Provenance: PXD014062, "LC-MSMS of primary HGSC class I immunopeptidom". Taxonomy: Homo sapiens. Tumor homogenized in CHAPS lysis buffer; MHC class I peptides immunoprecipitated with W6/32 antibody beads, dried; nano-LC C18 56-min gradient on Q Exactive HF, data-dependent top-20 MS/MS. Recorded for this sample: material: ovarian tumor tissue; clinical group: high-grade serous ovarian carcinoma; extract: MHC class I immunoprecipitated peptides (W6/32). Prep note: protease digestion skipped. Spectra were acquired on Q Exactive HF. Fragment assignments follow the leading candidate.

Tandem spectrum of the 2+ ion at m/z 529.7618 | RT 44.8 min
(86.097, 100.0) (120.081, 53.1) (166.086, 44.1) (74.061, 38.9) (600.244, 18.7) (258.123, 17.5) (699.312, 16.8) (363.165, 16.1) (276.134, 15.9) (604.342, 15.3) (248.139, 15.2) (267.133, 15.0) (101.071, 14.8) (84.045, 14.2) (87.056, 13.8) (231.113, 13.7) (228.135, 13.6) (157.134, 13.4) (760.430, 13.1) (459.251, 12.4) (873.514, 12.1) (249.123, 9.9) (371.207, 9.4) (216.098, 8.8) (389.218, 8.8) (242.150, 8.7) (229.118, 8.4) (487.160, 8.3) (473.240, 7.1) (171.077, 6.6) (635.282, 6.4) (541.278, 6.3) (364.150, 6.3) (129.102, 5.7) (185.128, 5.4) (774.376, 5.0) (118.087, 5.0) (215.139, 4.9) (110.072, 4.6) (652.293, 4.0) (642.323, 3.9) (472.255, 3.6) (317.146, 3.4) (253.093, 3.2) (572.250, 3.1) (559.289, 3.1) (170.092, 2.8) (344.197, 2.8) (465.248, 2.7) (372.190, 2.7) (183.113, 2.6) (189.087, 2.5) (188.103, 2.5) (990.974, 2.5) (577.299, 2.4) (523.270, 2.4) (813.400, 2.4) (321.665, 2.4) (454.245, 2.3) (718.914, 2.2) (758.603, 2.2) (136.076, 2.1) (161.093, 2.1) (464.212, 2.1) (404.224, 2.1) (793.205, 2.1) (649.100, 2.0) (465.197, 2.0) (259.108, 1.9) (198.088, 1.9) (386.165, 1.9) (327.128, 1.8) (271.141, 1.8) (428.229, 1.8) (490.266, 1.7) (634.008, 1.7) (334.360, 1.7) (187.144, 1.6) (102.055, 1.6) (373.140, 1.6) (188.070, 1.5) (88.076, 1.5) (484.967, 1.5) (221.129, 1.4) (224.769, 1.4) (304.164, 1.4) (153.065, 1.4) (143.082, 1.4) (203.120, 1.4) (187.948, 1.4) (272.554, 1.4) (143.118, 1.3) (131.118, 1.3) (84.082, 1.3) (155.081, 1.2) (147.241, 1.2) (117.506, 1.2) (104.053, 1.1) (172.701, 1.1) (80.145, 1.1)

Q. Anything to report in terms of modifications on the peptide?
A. No reportable modification.

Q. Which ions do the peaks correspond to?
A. 74.061 (T immonium), 84.045 (Q-NH3 immonium), 86.097 (L/I immonium), 87.056 (N immonium), 101.071 (a1), 120.081 (F immonium), 161.093 (int TS-CO), 166.086 (y1), 171.077 (int TS-H2O), 187.144 (int IT-CO), 188.103 (int TN-CO), 189.087 (int TS), 198.088 (int TN-H2O), 215.139 (int IT), 216.098 (int TN), 248.139 (a2), 249.123 (y2-H2O), 258.123 (b2-H2O), 259.108 (b2-NH3), 267.133 (y2), 276.134 (b2), 317.146 (int TNT), 363.165 (y3-H2O), 364.150 (y3-NH3), 371.207 (b3-H2O), 372.190 (b3-NH3), 389.218 (b3), 464.212 (y4-H2O), 465.197 (y4-NH3), 472.255 (b4-H2O), 473.240 (b4-NH3), 490.266 (b4), 559.289 (b5-H2O), 577.299 (b5), 652.293 (y6-H2O), 774.376 (b7-H2O)

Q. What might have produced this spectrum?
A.
- QFITSTNTF 0.99

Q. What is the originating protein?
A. Mucin-16 (MUC16, Q8WXI7), residues 4358 to 4366.

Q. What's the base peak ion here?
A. The signal at m/z 86.097 corresponds to L/I immonium, namely the immonium ion of leucine or isoleucine.

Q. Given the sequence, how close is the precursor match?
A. Theoretical m/z 529.7613; mass error +1.0 ppm.